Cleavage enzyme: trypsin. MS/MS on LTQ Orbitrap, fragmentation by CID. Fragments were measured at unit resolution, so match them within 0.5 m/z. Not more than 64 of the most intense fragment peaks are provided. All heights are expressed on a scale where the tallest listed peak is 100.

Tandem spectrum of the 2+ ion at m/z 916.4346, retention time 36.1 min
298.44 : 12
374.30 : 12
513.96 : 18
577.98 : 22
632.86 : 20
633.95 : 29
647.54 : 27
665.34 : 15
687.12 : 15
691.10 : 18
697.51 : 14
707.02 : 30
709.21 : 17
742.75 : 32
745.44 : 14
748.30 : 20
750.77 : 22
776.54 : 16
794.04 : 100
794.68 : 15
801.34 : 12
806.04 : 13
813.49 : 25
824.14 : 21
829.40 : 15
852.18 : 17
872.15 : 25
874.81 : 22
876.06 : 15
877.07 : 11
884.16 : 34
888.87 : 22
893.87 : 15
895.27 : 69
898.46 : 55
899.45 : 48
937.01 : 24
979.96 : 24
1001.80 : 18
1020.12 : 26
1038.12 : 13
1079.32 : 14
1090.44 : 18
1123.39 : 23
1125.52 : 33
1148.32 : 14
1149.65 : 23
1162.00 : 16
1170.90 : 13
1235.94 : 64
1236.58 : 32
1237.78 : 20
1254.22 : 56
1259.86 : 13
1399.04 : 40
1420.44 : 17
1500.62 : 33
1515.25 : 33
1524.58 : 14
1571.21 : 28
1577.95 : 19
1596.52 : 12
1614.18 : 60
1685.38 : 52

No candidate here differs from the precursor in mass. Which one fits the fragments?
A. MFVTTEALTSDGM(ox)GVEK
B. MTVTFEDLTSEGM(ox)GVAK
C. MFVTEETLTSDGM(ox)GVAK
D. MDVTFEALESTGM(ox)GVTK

Best fit: B
Tally of matched b and y ions: 4 for A, 16 for B, 5 for C and 5 for D.

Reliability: firm, 99%
Peaks accounted for: 577.98 is y6; 691.10 is b6-H2O; 707.02 is y7; 709.21 is b6; 750.77 is y14++; 794.04 is y8; 806.04 is b7-H2O; 824.14 is b7; 895.27 is y9; 937.01 is b8; 1020.12 is b9-H2O; 1038.12 is b9; 1123.39 is y11; 1254.22 is b11; 1500.62 is y14; 1515.25 is b14; 1596.52 is b15-H2O; 1685.38 is b16